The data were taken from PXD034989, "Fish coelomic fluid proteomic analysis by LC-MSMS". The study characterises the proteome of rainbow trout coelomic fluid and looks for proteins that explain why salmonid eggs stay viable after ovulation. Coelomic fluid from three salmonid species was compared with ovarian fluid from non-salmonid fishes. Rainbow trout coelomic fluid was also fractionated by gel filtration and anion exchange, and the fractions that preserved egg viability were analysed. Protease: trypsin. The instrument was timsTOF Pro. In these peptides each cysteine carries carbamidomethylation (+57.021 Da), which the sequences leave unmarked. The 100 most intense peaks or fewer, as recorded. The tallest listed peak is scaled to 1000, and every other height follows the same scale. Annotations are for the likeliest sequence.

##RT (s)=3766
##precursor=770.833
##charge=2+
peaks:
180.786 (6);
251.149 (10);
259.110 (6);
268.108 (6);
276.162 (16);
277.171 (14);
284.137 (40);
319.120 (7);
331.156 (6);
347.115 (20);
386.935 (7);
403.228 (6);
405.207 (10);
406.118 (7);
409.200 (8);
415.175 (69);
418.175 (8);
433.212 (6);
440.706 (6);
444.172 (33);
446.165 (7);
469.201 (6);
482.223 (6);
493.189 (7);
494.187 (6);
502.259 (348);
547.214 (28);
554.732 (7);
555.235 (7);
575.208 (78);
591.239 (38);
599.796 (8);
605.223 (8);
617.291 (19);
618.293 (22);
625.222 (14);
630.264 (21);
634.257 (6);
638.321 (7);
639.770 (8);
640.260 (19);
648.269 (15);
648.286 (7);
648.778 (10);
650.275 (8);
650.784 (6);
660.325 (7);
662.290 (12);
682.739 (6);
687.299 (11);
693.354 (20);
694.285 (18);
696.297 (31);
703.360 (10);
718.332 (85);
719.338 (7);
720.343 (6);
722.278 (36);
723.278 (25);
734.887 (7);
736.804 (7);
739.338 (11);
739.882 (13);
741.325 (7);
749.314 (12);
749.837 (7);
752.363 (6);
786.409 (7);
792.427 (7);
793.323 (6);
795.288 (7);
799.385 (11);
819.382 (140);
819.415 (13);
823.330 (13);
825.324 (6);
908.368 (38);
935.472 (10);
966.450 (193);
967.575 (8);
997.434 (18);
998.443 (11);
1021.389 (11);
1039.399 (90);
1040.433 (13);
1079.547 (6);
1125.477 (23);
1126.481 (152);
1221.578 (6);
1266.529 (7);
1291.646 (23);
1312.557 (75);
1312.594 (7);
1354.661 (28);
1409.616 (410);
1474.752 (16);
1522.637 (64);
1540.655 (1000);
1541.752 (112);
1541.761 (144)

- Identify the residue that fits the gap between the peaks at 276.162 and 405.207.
  Taking the difference yields 129.045, in agreement with glutamate (E), residue mass 129.043.

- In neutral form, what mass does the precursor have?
  The expression (m/z − 1.00728) × 2 evaluates to 1539.651 Da.

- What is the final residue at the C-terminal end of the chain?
  Arginine (R)

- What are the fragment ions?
  276.162 y2, 405.207 y3, 502.259 y4, 617.291 y5, 718.332 y6, 819.382 y7, 966.450 y8, 1126.481 y9, 1312.557 y10, 1409.616 y11, 415.175 b3, 575.208 b4, 722.278 b5, 823.330 b6, 1039.399 b8, 554.732 y9-H2O(2+), 555.235 y9-NH3(2+), 648.269 y10-NH3(2+), 696.297 y11-H2O(2+), 1021.389 b8-H2O, 547.214 a4, 694.285 a5, 1540.655 prec, 284.137 PW internal, 319.120 WC-CO internal, 347.115 WC internal, 444.172 PWC internal, 494.187 WCF internal, 591.239 PWCF internal, 719.338 y6 isotope, 720.343 y6 2nd isotope, 723.278 b5 isotope

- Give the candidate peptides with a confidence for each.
  MPWCFTTDPETR [99%]

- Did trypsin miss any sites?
  Count: 0.

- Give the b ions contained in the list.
  b3, b4, b5, b6 and b8.

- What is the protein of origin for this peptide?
  Plasminogen (LOC110529597, A0A8C7WIX3, Oncorhynchus mykiss), residues 332 to 343; it is shared, with other genes numbering 3.